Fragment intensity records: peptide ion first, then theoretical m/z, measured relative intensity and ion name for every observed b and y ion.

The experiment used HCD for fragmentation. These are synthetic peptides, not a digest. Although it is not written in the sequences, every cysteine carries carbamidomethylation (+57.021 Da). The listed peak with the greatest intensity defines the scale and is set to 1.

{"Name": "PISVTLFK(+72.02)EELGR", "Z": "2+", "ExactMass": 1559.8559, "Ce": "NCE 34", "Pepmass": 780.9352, "Mz": [175.119, 211.144, 298.176, 345.224, 498.292, 611.376, 758.445, 1063.578, 1164.626, 1216.646], "rel_int": [0.751, 0.104, 0.085, 0.051, 0.224, 0.201, 0.275, 1.000, 0.689, 0.107], "ann": ["y1", "b2", "b3", "y3", "b5", "b6", "b7", "y8", "y9", "b10"]}

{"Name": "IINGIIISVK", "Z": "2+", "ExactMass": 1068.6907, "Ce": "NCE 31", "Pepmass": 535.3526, "Mz": [147.113, 227.175, 246.181, 333.213, 341.218, 398.240, 446.297, 511.324, 559.381, 624.408, 672.465, 729.487, 843.530, 956.614], "rel_int": [0.311, 0.640, 0.039, 0.216, 0.124, 0.323, 0.210, 0.050, 0.271, 0.012, 0.054, 0.226, 1.000, 0.159], "ann": ["y1", "b2", "y2", "y3", "b3", "b4", "y4", "b5", "y5", "b6", "y6", "y7", "y8", "y9"]}

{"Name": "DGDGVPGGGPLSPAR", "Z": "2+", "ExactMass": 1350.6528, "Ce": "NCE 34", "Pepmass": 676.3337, "Mz": [173.056, 175.119, 246.156, 288.083, 343.209, 345.104, 349.203, 430.241, 444.173, 454.751, 504.285, 543.325, 640.378, 697.399, 754.421, 811.442, 908.495, 1007.563, 1064.585], "rel_int": [0.046, 0.024, 0.007, 0.043, 0.032, 0.159, 0.003, 0.025, 0.034, 0.223, 0.004, 0.005, 0.033, 0.017, 0.049, 0.104, 1.000, 0.004, 0.005], "ann": ["b2", "y1", "y2", "b3", "y3", "b4", "y7²⁺", "y4", "b5", "y10²⁺", "y11²⁺", "y5", "y6", "y7", "y8", "y9", "y10", "y11", "y12"]}

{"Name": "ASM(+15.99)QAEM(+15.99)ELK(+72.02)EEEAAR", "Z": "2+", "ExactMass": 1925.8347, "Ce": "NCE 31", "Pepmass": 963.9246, "Mz": [159.076, 175.119, 246.156, 306.112, 317.193, 434.170, 446.236, 505.208, 575.278, 612.268, 634.250, 704.321, 741.310, 781.286, 904.437, 910.328, 1017.521, 1146.564, 1293.599, 1422.642, 1493.679, 1621.737], "rel_int": [0.090, 1.000, 0.151, 0.164, 0.278, 0.406, 0.432, 0.363, 0.488, 0.116, 0.164, 0.496, 0.031, 0.014, 0.717, 0.021, 0.555, 0.250, 0.244, 0.314, 0.197, 0.023], "ann": ["b2", "y1", "y2", "b3", "y3", "b4", "y4", "b5", "y5", "b10²⁺", "b6", "y6", "b12²⁺", "b7", "y7", "b8", "y8", "y9", "y10", "y11", "y12", "y13"]}

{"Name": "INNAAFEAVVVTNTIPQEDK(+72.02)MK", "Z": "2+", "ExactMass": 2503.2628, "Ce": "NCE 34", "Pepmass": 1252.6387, "Mz": [147.113, 228.134, 278.153, 342.177, 413.214, 478.269, 484.251, 593.296, 722.339, 760.362, 831.400, 850.398, 947.450, 1029.536, 1060.534, 1161.582, 1275.625, 1376.673, 1475.741, 1574.809], "rel_int": [0.013, 0.062, 0.030, 0.058, 0.057, 0.117, 0.024, 0.076, 0.076, 0.022, 0.028, 0.020, 1.000, 0.020, 0.059, 0.035, 0.047, 0.094, 0.075, 0.066], "ann": ["y1", "b2", "y2", "b3", "b4", "y3", "b5", "y4", "y5", "b7", "b8", "y6", "y7", "b10", "y8", "y9", "y10", "y11", "y12", "y13"]}

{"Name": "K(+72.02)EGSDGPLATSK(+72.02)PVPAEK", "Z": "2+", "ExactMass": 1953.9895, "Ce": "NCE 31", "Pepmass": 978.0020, "Mz": [147.113, 276.155, 387.187, 444.245, 474.219, 543.314, 558.264, 589.246, 606.845, 640.366, 646.268, 756.383, 813.423, 840.483, 856.405, 927.442, 927.515, 1028.562, 1099.599, 1115.521, 1212.683, 1309.736, 1315.638, 1366.758, 1481.785, 1568.817, 1625.838, 1754.881], "rel_int": [0.184, 0.041, 0.079, 1.000, 0.070, 0.168, 0.006, 0.144, 0.006, 0.472, 0.042, 0.019, 0.036, 0.042, 0.020, 0.049, 0.106, 0.235, 0.127, 0.004, 0.015, 0.087, 0.023, 0.171, 0.093, 0.003, 0.124, 0.004], "ann": ["y1", "y2", "b3", "y4", "b4", "y5", "b11²⁺", "b5", "y11²⁺", "y6", "b6", "b14²⁺", "y16²⁺", "y7", "b8", "b9", "y8", "y9", "y10", "b11", "y11", "y12", "b12", "y13", "y14", "y15", "y16", "y17"]}

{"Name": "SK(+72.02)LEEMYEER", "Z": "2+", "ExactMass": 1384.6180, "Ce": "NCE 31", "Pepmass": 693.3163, "Mz": [175.119, 288.155, 304.162, 364.158, 401.239, 428.679, 433.204, 493.200, 530.282, 596.267, 606.260, 659.325, 727.308, 790.365, 856.351, 985.393, 1098.477], "rel_int": [0.505, 0.959, 0.139, 0.086, 0.460, 0.060, 0.513, 0.025, 0.142, 0.250, 0.012, 0.085, 0.369, 0.030, 0.312, 0.696, 1.000], "ann": ["y1", "b2", "y2", "y5²⁺", "b3", "y6²⁺", "y3", "y7²⁺", "b4", "y4", "b9²⁺", "b5", "y5", "b6", "y6", "y7", "y8"]}

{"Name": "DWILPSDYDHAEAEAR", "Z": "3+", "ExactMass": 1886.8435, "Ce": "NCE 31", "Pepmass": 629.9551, "Mz": [175.119, 246.156, 302.114, 392.191, 415.198, 446.236, 528.282, 531.236, 588.749, 621.775, 632.265, 646.315, 680.792, 737.334, 783.374, 793.876, 898.401, 1061.465, 1176.492, 1263.524, 1360.576], "rel_int": [0.281, 0.435, 0.943, 0.149, 0.544, 0.201, 0.020, 0.103, 0.182, 0.079, 0.463, 0.063, 1.000, 0.454, 0.173, 0.064, 0.109, 0.130, 0.100, 0.085, 0.072], "ann": ["y1", "y2", "b2", "y7²⁺", "b3", "y4", "b4", "y9²⁺", "y10²⁺", "b10²⁺", "y11²⁺", "y6", "y12²⁺", "y13²⁺", "y7", "y14²⁺", "y8", "y9", "y10", "y11", "y12"]}